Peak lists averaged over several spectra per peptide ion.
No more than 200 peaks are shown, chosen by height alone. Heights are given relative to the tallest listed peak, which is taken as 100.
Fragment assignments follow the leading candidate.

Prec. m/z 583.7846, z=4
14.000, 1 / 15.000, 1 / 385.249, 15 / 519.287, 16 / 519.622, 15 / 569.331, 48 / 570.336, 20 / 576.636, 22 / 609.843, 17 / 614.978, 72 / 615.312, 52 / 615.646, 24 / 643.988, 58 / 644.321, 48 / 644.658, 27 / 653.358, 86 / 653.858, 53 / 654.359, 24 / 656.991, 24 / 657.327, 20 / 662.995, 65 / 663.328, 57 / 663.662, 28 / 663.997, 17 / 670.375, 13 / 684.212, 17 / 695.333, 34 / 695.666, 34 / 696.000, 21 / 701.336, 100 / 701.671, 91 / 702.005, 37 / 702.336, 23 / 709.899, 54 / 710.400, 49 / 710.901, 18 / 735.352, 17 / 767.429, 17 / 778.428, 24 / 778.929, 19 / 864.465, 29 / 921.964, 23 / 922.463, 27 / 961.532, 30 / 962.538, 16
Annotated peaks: 385.25 y3, 519.29 y14(3+), 519.62 y14(3+) iso1, 569.33 y5, 570.34 y5 iso1, 576.64 y16(3+), 609.84 y11(2+), 614.98 y17(3+), 615.31 y17(3+) iso1, 615.65 y17(3+) iso2, 643.99 y18(3+), 644.32 y18(3+) iso1, 644.66 y18(3+) iso2, 653.36 y12(2+), 653.86 y12(2+) iso1, 654.36 y12(2+) iso2, 663.00 y19(3+), 663.33 y19(3+) iso1, 663.66 y19(3+) iso2, 664.00 y19(3+) iso3, 670.38 y6, 701.34 y20(3+), 701.67 y20(3+) iso1, 702.01 y20(3+) iso2, 702.34 y20(3+) iso3, 709.90 y13(2+), 710.40 y13(2+) iso1, 710.90 y13(2+) iso2, 767.43 y7, 778.43 y14(2+), 778.93 y14(2+) iso1, 921.96 y17(2+), 922.46 y17(2+) iso1, 961.53 y9, 962.54 y9 iso1
Peptide call: ETN[+0.9840]GSN[+0.9840]GDHISTRPPPTPSPLR, probability 99%
Modified residues: deamidation on N3 and deamidation on N6
Chemical formula: C97H154N30O37
Theoretical neutral mass: 2331.1091 Da
Matched intensity: 87%

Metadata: Organism: Zea mays. Fragmentation was carried out by CID.